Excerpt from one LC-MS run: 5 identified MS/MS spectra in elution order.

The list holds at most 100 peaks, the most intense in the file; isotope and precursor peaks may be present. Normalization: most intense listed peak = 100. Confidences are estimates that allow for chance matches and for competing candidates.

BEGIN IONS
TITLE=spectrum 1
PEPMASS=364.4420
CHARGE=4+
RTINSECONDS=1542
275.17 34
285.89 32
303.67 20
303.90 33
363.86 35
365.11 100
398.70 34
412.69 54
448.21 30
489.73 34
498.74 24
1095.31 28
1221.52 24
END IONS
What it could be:
- TREHYHATALGAK | 90%
Mods: none; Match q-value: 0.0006; Order not fixed by the main ion series: T1-H6, A9-L10, G11-K13
Peak assignments: 275.17 y3, 412.69 b6(2+), 448.21 b7(2+), 498.74 b8(2+), 489.73 b8-H2O(2+)

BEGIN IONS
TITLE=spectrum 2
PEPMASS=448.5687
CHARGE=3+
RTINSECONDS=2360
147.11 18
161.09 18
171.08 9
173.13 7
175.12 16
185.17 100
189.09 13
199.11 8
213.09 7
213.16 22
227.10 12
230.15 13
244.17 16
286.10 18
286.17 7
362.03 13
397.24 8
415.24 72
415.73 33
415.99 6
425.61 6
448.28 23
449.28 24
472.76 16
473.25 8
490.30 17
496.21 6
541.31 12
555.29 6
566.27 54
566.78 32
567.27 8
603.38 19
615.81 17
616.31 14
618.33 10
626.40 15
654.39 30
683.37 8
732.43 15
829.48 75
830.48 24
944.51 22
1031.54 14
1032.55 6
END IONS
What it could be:
- IVGEDSPSRLDR | 90%
Mods: none; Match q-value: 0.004; Order not fixed by the main ion series: G3-E4, S6-D11
Peak assignments: 175.12 y1, 415.73 y7(2+), 473.25 y8(2+), 566.27 y10(2+), 615.81 y11(2+), 213.16 b2, 185.17 a2, 616.31 y11(2+) 13C
Likely co-fragmented peptide: LVTSDPEINTKK (3+, m/z 448.92): 147.11 y1, 490.30 y4, 603.38 y5, 732.43 y6, 829.48 y7, 944.51 y8, 1031.54 y9

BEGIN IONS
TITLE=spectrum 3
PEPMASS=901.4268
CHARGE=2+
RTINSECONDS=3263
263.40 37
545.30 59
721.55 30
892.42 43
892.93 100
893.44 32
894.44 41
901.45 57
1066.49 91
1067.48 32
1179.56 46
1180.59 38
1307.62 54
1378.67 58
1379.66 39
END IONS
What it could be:
- QASHAQLGDAYDQEIR | 90%
Mods: none; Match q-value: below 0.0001; Order not fixed by the main ion series: Q1-H4, G8-D9, A10-D12, Q13-R16
Peak assignments: 545.30 y4, 894.44 y7, 1066.49 y9, 1179.56 y10, 1307.62 y11, 1378.67 y12, 892.42 parent-H2O(2+), 892.93 parent-NH3(2+)

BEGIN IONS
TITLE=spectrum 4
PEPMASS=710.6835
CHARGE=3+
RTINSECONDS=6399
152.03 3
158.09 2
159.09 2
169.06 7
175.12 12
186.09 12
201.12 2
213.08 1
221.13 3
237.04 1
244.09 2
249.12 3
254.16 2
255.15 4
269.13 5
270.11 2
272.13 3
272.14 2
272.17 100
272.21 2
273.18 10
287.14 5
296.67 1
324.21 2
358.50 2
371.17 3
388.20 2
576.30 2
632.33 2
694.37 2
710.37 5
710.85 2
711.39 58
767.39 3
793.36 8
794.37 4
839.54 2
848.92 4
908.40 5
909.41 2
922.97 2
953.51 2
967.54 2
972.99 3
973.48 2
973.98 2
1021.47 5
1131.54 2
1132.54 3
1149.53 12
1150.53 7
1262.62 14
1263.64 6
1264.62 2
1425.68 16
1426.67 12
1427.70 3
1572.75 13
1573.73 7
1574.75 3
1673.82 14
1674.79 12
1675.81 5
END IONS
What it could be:
- GQTFYIQIDFNRPYDPR | 90%
Mods: none; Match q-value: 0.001; Order not fixed by the main ion series: G1-Q2, I6-D15
Peak assignments: 175.12 y1, 272.17 y2, 767.39 y12(2+), 848.92 y13(2+), 972.99 y15(2+), 186.09 b2, 287.14 b3, 254.16 y2-H2O, 255.15 y2-NH3, 169.06 b2-NH3, 269.13 b3-H2O, 270.11 b3-NH3, 158.09 a2, 221.13 int(TF-CO), 249.12 int(TF), 273.18 y2 13C, 973.48 y15(2+) 13C

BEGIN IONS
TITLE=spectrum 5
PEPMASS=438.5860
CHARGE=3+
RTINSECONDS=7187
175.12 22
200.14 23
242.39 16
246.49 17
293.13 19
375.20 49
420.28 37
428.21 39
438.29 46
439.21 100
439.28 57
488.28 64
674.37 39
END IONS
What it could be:
- NLEAIVSVIAER | 90%
Mods: none; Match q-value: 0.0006; Order not fixed by the main ion series: N1-A4, I5-V8, A10-E11
Peak assignments: 175.12 y1, 375.20 y3, 488.28 y4, 428.21 b4, 200.14 a2

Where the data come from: The sample was taken from Mus musculus. Protease: trypsin. How were the spectra acquired? On Orbitrap Exploris 480, using HCD.